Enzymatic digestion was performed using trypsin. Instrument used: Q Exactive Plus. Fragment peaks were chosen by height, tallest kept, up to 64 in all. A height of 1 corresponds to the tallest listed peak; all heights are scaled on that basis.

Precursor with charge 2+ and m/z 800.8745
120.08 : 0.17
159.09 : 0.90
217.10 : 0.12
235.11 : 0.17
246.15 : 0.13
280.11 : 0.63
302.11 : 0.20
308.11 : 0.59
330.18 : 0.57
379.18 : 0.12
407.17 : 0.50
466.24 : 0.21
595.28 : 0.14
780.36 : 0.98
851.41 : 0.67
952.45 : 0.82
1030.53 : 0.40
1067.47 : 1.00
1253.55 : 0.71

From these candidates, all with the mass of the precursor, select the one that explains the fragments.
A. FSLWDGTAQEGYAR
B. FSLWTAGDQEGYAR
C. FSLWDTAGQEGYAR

Answer: C (FSLWDTAGQEGYAR). Matched fragment ions of the b and y series: 7 for A, 6 for B and 9 for C.

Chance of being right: 0.99
Assigned peaks: imm. F (120.08); imm. W (159.09); b2-H2O (217.10); b2 (235.11); y2 (246.15); int(WD) (302.11); b3-H2O (330.18); y4 (466.24); y5 (595.28); y7 (780.36); y8 (851.41); y9 (952.45); y10 (1067.47); y11 (1253.55)